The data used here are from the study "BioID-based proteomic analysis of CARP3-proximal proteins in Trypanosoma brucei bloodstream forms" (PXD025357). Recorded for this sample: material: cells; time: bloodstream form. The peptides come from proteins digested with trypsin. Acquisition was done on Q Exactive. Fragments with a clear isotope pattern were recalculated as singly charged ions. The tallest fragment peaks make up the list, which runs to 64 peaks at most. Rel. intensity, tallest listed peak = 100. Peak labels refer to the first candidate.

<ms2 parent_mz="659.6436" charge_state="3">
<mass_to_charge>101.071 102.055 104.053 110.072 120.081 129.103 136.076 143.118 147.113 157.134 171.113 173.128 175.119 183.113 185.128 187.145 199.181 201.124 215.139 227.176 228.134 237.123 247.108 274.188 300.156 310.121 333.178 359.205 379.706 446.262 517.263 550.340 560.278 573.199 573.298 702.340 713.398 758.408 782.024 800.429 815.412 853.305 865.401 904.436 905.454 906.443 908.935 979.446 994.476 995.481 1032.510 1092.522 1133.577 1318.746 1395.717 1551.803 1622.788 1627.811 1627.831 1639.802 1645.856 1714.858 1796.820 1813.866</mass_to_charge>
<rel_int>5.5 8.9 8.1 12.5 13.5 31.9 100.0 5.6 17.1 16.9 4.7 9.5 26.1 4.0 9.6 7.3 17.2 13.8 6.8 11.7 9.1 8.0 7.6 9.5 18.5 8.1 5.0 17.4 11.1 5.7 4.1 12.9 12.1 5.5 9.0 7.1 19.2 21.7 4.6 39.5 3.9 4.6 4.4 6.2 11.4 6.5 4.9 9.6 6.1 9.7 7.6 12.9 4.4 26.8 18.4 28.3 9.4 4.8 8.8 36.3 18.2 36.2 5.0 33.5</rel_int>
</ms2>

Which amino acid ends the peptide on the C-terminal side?
Residue: arginine (R).

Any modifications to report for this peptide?
Yes, as follows: propionamide on C2.

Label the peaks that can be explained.
175.119 [y1 +R], 550.340 [y4 +LVY], 713.398 [y5 +Y], 800.429 [y6 +S], 1395.717 [y11], 1639.802 [y13 +ED], 1813.866 [y14 +C(+71.04)], 853.305 [b6], 1622.788 [y13-17], 1796.820 [y14-17], 310.121 [a2], 102.055 [imm(E)], 136.076 [imm(Y)]

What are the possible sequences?
YC(+71.04)EDRDPNLSYLVYR
Certainty: 0.85

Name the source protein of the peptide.
Clathrin heavy chain (Tb10.70.0830, Q38B01), residues 923 to 937.